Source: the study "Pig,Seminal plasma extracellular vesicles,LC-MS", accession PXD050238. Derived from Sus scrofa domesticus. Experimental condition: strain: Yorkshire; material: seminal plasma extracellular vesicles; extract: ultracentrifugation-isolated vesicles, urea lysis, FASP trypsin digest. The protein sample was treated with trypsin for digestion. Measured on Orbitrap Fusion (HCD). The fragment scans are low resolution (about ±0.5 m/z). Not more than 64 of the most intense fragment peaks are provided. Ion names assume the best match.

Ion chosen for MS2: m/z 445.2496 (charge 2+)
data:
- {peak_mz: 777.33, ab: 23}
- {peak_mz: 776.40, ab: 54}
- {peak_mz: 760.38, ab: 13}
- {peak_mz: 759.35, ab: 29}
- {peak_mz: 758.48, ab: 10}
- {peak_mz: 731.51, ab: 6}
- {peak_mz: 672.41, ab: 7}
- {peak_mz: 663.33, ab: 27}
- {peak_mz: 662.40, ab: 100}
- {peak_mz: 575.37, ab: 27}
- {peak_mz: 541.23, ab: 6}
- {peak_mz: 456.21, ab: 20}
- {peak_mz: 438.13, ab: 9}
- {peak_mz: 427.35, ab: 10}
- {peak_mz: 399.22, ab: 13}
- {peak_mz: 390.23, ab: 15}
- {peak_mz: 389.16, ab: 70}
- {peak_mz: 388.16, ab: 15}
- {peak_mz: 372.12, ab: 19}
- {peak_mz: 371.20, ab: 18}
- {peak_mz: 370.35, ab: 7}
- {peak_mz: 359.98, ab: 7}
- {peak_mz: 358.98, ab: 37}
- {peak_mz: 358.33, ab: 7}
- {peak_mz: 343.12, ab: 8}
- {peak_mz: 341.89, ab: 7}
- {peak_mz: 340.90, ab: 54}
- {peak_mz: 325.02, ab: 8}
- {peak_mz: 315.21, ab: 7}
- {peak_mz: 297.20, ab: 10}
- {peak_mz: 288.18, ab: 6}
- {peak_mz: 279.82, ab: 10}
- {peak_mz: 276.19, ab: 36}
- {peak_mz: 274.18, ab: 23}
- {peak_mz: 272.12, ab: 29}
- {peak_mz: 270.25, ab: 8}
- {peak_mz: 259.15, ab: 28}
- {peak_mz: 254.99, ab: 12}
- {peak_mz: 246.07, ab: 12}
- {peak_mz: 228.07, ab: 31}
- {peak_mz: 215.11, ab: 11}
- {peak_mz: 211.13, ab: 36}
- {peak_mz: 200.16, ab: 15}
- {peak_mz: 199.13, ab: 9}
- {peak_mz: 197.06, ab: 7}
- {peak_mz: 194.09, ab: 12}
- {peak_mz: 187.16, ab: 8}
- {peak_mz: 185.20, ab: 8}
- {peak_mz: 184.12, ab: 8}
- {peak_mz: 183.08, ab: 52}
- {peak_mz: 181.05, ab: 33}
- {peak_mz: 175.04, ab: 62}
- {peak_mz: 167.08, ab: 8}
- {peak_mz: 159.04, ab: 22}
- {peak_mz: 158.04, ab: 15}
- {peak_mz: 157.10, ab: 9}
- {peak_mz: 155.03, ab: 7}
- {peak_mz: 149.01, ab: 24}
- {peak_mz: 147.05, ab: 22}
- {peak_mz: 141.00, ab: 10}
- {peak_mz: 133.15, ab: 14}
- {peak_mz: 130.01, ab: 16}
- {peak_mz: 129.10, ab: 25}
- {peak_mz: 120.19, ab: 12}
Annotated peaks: 175.04 = y1 +R, 276.19 = y2 +T, 389.16 = y3 +I, 575.37 = y4 +W, 288.18 = y4++, 662.40 = y5 +S, 776.40 = y6 +N, 228.07 = b2 +LN, 315.21 = b3 +S, 157.10 = y1-H2O, 158.04 = y1-NH3, 259.15 = y2-NH3, 371.20 = y3-H2O, 759.35 = y6-NH3, 211.13 = b2-NH3, 297.20 = b3-H2O, 200.16 = a2, 159.04 = immonium W, 390.23 = y3 isotope, 663.33 = y5 isotope, 760.38 = y6-NH3 isotope, 777.33 = y6 isotope
Peptide: LNSWITR
Match confidence: secure
Modifications: none; Intensity explained: 51%; Observed mass: 888.485 Da; Order not shown by the fragments: none